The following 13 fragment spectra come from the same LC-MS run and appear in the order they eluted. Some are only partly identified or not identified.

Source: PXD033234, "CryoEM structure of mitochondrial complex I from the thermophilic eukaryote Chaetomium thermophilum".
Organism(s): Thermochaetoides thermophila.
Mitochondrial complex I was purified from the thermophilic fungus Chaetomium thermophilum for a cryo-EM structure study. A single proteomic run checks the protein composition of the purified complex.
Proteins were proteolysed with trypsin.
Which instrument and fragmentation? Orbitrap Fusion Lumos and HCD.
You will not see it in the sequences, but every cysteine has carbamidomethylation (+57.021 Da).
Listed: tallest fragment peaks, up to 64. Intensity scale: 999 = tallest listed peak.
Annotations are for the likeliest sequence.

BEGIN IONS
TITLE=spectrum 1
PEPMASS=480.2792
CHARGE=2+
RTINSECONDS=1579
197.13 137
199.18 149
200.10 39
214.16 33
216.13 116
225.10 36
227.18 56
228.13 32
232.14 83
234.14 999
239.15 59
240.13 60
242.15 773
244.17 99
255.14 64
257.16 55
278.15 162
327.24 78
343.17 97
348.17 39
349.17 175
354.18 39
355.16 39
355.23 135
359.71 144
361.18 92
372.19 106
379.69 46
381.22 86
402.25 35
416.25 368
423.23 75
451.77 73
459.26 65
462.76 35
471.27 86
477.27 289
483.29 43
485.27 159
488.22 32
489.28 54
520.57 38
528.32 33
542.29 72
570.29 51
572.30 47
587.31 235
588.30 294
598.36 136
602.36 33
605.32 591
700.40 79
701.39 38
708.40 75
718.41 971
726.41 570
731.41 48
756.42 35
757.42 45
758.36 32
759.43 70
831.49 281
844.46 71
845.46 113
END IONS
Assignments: none made
Rank 1: not identified

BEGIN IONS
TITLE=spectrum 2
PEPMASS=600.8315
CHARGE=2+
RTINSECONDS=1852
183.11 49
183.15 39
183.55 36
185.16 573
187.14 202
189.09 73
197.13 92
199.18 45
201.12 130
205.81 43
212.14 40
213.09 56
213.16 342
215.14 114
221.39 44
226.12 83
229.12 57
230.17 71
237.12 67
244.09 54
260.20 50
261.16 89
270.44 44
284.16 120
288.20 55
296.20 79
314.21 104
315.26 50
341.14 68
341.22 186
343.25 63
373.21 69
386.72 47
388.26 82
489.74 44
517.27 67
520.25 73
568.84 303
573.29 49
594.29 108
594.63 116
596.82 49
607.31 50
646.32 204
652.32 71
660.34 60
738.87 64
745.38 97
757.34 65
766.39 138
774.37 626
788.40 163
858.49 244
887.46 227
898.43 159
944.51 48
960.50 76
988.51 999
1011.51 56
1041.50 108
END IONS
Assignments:
y4+: 517.27
y5+ +E: 646.32
y6+ +Q: 774.37
y7+ +I: 887.46
y8+ +T: 988.51
b2+ +LV: 213.16
b3+ +T: 314.21
y6-NH3+: 757.34
b3-H2O+: 296.20
a2+: 185.16
int. VT-H2O: 183.11
int. TI-CO: 187.14
int. TI-H2O: 197.13
int. VT: 201.12
int. TI: 215.14
int. VE: 229.12
int. EN: 244.09
Rank 1: LVTIQENVER
How sure: fairly confident

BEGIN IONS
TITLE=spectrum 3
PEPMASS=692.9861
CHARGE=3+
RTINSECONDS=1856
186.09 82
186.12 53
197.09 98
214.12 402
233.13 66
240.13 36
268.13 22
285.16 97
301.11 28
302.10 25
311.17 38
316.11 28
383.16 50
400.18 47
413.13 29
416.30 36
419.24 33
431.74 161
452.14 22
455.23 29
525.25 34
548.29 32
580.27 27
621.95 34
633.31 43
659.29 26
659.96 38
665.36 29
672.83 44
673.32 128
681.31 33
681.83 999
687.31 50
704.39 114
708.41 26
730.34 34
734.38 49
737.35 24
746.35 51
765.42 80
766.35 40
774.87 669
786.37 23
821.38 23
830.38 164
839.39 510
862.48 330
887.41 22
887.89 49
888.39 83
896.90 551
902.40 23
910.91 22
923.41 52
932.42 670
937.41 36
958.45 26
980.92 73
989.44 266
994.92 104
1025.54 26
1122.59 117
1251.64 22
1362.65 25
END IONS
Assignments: none made
Rank 1: no confident match

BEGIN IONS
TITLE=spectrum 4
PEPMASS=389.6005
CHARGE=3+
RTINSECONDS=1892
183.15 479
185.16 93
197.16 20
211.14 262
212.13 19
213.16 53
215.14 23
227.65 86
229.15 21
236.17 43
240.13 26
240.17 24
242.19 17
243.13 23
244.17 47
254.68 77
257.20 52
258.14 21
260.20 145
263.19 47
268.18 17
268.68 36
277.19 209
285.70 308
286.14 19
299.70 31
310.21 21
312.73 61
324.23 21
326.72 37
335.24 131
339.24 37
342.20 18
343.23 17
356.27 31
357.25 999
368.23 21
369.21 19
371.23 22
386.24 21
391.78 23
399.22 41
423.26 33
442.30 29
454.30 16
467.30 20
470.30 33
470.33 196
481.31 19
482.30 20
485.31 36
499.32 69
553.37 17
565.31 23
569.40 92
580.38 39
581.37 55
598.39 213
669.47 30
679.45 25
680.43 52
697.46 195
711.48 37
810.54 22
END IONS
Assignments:
y2+ +IK: 260.20
y3+ +P: 357.25
y4+ +I: 470.33
y5+ +V: 569.40
b2+ +KK: 257.20
b3+ +E: 386.24
b4+ +L: 499.32
b5+ +V: 598.39
b5++: 299.70
b6+ +V: 697.46
b7+ +I: 810.54
b8++ +P: 454.30
y2-H2O+: 242.19
y3-H2O+: 339.24
b2-NH3+: 240.17
b3-H2O+: 368.23
b3-NH3+: 369.21
b4-H2O+: 481.31
b4-NH3+: 482.30
b5-H2O+: 580.38
b5-NH3+: 581.37
b6-H2O+: 679.45
b6-NH3+: 680.43
a6+: 669.47
int. IP-CO: 183.15
int. LV-CO: 185.16
int. IP: 211.14
int. LV: 213.16
int. EL-CO: 215.14
int. KE-H2O: 240.13
int. EL: 243.13
int. KE: 258.14
int. VIP: 310.21
int. IPI: 324.23
int. ELV: 342.20
int. KEL: 371.23
int. KELV: 470.30
Rank 1: KKELVVIPIK
How sure: confident

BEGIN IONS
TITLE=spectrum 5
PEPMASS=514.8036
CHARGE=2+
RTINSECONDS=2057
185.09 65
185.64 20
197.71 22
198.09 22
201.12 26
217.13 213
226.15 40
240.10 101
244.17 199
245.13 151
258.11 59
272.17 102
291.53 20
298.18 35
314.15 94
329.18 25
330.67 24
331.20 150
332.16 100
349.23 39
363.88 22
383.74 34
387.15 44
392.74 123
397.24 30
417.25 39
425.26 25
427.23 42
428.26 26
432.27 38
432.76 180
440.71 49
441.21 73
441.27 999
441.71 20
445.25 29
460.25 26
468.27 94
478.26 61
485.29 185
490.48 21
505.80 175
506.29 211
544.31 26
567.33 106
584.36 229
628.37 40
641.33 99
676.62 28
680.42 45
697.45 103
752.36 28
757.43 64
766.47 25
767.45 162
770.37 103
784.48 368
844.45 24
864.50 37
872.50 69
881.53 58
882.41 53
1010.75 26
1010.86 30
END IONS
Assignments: none made
Rank 1: no peptide assigned

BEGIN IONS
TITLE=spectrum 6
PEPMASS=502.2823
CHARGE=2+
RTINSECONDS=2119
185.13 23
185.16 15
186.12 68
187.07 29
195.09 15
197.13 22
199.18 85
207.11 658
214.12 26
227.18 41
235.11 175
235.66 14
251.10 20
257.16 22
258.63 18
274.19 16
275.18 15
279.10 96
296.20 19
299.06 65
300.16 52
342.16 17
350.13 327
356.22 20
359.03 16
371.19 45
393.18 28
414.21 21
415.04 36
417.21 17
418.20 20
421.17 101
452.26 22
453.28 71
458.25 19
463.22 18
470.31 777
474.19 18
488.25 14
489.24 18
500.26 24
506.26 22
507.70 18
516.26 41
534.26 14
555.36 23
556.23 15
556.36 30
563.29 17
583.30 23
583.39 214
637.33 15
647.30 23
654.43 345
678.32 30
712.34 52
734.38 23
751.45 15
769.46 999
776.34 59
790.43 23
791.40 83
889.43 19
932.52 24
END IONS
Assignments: none made
Rank 1: unidentified

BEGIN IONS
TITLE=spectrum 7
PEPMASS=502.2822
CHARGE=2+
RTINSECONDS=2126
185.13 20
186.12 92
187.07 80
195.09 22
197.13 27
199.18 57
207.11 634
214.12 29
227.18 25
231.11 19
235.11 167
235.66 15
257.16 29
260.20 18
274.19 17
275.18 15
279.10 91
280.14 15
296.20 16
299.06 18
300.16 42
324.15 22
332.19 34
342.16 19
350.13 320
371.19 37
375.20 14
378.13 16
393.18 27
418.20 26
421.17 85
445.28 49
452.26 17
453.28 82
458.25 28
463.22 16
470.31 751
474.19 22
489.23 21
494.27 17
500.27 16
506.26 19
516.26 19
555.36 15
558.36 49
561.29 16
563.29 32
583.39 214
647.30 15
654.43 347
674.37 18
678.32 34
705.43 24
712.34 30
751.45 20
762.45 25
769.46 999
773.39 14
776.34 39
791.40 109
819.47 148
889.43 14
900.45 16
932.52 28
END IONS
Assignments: none made
Rank 1: unknown
Part of the spectrum fits: GEGGFLLNAK/2 at m/z 503.27, with b2+ 187.07, y3+ 332.19, y4+ 445.28, y5+ 558.36, y6+ 705.43, y7+ 762.45, y8+ 819.47

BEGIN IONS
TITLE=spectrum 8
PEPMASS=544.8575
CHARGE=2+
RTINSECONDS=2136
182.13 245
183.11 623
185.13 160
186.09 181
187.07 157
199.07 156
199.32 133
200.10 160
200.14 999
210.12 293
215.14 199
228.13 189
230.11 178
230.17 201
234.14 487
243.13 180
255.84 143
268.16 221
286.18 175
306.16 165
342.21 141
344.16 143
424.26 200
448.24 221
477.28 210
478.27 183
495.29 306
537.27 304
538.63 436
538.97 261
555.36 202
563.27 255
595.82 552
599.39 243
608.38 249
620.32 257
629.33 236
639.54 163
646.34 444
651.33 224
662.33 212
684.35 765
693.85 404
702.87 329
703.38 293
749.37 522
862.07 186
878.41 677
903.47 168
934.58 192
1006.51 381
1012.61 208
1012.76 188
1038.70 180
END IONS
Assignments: none made
Rank 1: no reliable match

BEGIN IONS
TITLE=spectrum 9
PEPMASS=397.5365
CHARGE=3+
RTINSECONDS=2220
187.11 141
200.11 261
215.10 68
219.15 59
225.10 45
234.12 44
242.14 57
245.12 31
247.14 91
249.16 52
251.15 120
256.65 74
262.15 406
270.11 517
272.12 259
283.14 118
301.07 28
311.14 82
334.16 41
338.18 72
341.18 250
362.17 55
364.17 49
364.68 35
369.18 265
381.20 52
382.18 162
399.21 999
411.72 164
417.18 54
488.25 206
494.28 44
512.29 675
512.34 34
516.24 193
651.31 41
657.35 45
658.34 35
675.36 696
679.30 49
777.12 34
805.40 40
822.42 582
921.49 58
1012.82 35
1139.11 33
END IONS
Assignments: none made
Rank 1: no reliable match

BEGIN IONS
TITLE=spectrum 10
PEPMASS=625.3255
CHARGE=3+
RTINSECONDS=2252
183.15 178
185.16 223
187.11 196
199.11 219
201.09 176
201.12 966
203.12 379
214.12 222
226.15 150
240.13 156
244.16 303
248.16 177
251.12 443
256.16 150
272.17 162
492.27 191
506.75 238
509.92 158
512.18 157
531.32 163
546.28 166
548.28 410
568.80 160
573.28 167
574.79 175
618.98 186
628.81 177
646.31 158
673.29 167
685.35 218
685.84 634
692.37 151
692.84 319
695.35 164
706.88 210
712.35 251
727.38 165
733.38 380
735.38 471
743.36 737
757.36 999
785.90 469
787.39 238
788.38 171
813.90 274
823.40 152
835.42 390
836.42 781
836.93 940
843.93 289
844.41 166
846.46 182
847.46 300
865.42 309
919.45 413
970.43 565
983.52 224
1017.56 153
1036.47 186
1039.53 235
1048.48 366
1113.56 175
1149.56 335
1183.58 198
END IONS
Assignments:
y2+ +TK: 248.16
b9++: 506.75
b11++ +ML: 628.81
b12++ +Q: 692.84
b13++ +E: 757.36
b14++ +L: 813.90
Rank 1: GMGRPREIDMLQELTK
How sure: leaning

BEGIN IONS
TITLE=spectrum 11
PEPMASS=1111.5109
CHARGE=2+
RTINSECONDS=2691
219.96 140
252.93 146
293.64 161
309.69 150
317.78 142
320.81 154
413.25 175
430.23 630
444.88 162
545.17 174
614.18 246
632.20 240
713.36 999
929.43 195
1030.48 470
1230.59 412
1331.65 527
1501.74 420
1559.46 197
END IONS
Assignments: none made
Rank 1: no confident match

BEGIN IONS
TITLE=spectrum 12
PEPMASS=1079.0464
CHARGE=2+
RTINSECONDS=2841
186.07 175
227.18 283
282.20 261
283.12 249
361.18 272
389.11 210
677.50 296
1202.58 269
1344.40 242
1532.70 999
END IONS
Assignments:
y3+ +GER: 361.18
b2+ +IL: 227.18
Rank 1: ILLQGTPVAQMTEDAIDGER
How sure: tentative

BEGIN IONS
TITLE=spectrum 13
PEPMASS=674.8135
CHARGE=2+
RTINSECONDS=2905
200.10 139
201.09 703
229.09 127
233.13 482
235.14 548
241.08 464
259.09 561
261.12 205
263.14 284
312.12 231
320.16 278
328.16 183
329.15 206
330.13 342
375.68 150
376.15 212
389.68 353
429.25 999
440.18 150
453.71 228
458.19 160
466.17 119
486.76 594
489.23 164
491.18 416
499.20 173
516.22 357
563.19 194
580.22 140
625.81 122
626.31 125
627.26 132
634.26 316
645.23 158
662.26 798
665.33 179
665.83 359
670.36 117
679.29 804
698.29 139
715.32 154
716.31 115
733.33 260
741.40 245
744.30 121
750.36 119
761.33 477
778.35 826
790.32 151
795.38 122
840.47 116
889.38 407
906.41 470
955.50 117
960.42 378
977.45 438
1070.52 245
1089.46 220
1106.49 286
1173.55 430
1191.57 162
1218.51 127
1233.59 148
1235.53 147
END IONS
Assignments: none made
Rank 1: unassigned